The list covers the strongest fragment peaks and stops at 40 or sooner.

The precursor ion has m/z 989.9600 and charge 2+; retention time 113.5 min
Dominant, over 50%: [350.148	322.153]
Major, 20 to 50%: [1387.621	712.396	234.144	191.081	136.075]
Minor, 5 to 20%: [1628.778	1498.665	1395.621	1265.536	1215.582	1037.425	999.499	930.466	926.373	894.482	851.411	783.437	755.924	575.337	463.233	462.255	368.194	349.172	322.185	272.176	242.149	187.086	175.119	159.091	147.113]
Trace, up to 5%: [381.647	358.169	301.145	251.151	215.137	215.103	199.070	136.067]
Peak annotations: 147.11 y1, 234.14 y2, 349.17 y3, 462.26 y4, 575.34 y5, 712.40 y6, 783.44 y7, 999.50 y9, 1215.58 y11, 1387.62 y13, 1628.78 y15, 350.15 b2, 463.23 b3, 1498.67 b13-H2O, 322.15 a2, 242.15 IQ internal, 251.15 HL internal, 322.19 AHL internal, 136.08 immonium Y, 159.09 immonium W
Best hit: YWIQGDSESEAHLLDSK picked at isotope +1
Estimated probability: 0.90
Close rivals: none found
Modified residues: none
Molecular formula: C87H128N22O31
Theoretical neutral mass: 1976.9116 Da
Bond coverage: 12 of 16
Protein match: Integrin beta-4 (ITGB4, P16144)
Observed mass: 1977.905 Da (M+1 peak)
Order not fixed by the main ion series: Y1-W2, G5-D6, S7-E8, S9-E10

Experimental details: Sample origin: Homo sapiens. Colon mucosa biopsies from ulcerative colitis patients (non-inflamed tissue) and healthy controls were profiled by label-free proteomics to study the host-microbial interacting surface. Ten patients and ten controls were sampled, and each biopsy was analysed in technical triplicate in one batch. Conditions of this sample: material: colon mucosa biopsy (sigmoid); clinical group: healthy control; method: nanoLC C18, Q Exactive Plus, positive DDA, label-free. The peptides result from digestion with trypsin. Fragmented by HCD.